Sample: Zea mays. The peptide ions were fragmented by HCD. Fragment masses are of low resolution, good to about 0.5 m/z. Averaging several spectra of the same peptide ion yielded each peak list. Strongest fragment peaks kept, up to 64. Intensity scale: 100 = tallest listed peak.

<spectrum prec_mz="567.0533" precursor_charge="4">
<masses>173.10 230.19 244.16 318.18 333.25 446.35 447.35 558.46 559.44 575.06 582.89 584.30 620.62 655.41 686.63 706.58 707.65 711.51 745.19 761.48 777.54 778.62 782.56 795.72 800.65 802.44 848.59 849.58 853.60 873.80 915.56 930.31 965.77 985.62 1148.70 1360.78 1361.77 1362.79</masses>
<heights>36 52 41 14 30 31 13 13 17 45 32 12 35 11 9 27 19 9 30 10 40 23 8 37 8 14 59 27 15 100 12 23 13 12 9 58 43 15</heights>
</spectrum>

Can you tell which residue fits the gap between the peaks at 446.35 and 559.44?
Gap 113.09: leucine or isoleucine (L/I), residue mass 113.08.

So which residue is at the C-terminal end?
K, lysine.

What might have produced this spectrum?
YTAAIGVTKPDYHAAFILADK, 99%

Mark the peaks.
318.18	b3-H2O
333.25	y3
446.35	y4
447.35	y4 iso1
559.44	y5
575.06	y10++
582.89	y16+++
620.62	y17+++
706.58	y6
745.19	y13++ or b14++
777.54	y7 or b8
795.72	y14++
848.59	y8
849.58	y8 iso1
873.80	y16++
930.31	y17++
965.77	y18++
985.62	y9
1148.70	y10
1360.78	y12
1361.77	y12 iso1

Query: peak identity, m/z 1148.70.
Ion: y10. m/z: 1148.70. Corresponds to the last 10 residues (YHAAFILADK), charge 1+.

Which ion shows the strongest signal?
The identity of the m/z 873.80 peak is y16++: the last 16 residues (GVTKPDYHAAFILADK), charge 2+.

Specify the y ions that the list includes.
y3, y4, y5, y6, y8, y9, y10, y12, y14, y16, y17 and y18.